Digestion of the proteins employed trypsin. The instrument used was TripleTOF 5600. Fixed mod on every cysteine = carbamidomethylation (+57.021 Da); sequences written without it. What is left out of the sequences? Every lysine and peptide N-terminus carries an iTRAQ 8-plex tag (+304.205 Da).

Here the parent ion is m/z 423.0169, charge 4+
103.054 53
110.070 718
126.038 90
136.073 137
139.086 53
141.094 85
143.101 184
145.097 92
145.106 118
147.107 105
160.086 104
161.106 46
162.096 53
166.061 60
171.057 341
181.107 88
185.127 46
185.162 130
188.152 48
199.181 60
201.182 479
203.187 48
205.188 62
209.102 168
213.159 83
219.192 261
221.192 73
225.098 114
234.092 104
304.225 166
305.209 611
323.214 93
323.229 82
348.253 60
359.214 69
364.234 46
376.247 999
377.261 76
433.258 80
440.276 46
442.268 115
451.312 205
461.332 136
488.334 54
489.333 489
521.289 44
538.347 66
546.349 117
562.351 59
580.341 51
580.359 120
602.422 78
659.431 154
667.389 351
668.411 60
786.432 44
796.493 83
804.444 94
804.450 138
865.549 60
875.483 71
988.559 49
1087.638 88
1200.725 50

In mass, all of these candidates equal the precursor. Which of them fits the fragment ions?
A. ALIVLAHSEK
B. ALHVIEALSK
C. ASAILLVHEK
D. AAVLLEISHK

Candidate A, ALIVLAHSEK. Matched b and y ions stand at 11 for A, 5 for B, 4 for C and 4 for D.

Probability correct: 99%
Fragment matches:
ion	m/z
imm H	110.070
int(AH-CO)	181.107
int(LA)	185.127
int(AH)	209.102
int(IV)	213.159
int(HS)	225.098
a1+	348.253
b1+	376.247
y1+	451.312
a2+	461.332
b2+	489.333
b8-H2O++	546.349
y2-H2O+	562.351
y2+	580.359
b3+	602.422
y3+	667.389
y4-H2O+	786.432
y4+	804.450
y5+	875.483
y6+	988.559
y7+	1087.638
y8+	1200.725